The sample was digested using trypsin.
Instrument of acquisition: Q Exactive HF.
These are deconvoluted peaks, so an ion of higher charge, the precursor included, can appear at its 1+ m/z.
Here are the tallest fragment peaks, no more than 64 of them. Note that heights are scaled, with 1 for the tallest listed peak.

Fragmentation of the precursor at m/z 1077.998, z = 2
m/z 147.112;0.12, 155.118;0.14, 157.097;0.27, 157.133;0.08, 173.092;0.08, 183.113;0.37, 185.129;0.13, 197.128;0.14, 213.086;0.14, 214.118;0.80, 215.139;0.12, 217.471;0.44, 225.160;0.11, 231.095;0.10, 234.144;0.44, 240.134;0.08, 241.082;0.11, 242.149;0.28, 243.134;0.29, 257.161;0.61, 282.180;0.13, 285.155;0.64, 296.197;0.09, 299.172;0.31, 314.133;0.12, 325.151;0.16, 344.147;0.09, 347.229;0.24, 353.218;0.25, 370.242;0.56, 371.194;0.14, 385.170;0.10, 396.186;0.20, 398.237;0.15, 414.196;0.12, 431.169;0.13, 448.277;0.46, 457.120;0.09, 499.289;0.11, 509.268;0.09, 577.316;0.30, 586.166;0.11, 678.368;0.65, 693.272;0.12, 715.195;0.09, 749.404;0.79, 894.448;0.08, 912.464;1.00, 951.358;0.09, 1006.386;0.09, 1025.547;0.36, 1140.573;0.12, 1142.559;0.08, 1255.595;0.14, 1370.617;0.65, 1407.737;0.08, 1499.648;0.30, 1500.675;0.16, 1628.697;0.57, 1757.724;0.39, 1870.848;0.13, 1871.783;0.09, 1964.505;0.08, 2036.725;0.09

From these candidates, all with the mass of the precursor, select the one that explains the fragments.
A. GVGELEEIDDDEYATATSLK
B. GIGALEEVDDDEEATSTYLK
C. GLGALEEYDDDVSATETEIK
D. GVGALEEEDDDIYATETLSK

Candidate D. Matched fragment ions of the b and y series: 5 for A, 3 for B, 2 for C and 19 for D.

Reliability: 0.99
Peak identities:
147.112 y1
157.097 b2
157.133 int. AL-CO
173.092 int. AT
185.129 int. AL
197.128 int. TL-H2O
213.086 int. TE-H2O
214.118 b3
215.139 int. TL
231.095 int. TE
234.144 y2
242.149 int. GAL
243.134 int. LE
257.161 a4
285.155 b4
347.229 y3
370.242 a5
398.237 b5
448.277 y4
509.268 b6-H2O
577.316 y5
678.368 y6
749.404 y7
894.448 y8-H2O
912.464 y8
1025.547 y9
1140.573 y10
1255.595 y11
1370.617 y12
1499.648 y13
1628.697 y14
1870.848 y16